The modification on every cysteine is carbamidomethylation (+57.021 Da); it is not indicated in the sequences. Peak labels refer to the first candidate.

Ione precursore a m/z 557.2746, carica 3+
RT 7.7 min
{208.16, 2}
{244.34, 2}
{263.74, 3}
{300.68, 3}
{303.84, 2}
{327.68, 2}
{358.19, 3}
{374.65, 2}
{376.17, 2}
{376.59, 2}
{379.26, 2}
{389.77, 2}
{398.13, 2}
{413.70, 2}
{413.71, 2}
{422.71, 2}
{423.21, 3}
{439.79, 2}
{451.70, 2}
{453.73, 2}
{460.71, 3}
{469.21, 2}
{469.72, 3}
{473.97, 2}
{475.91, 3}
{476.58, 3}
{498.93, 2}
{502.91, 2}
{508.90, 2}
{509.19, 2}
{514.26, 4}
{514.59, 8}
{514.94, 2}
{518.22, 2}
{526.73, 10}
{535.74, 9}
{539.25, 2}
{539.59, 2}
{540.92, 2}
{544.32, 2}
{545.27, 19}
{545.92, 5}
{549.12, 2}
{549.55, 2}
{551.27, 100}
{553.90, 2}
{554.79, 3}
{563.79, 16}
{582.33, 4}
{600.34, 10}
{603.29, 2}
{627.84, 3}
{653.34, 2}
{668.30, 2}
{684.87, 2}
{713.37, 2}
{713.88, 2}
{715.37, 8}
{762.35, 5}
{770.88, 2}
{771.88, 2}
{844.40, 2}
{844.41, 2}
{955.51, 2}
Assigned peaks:
- y6 2+, 300.68
- y7 2+, 358.19
- b4-H2O, 398.13
- b8 2+, 413.71
- y8 2+, 422.71
- b9-H2O 2+, 469.21
- b9-NH3 2+, 469.72
- y14 3+, 475.91
- y15 3+, 514.26
- y15 3+ isotope, 514.59
- b10-H2O 2+, 526.73
- b10 2+, 535.74
- prec-H2O 3+, 551.27
- y11-H2O 2+, 554.79
- y11 2+, 563.79
- y6, 600.34
- y12 2+, 627.84
- y13 2+, 684.87
- y14 2+, 713.37
- y14 2+ isotope, 713.88
- y7, 715.37
- b15 2+, 762.35
- y15 2+, 770.88
- y8, 844.41
Proposed peptides:
1. EDGNKPGKEDGNKPGK (prob. 0.99)
Mods: none | Theoretical neutral mass: 1668.8067 Da | Precursor error: -2.8 ppm | Intensity explained: 67% | Species: Staphylococcus aureus | Residues whose order the peaks leave open: P6-K8, G11-G15

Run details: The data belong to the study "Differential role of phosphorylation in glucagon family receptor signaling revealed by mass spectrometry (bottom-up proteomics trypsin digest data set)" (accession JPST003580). This sample is of Homo sapiens origin. Sample conditions: strain: FreeStyle 293-F; material: cells; treatment: vehicle (DMSO); time: 10 min. Protein digestion was performed with trypsin.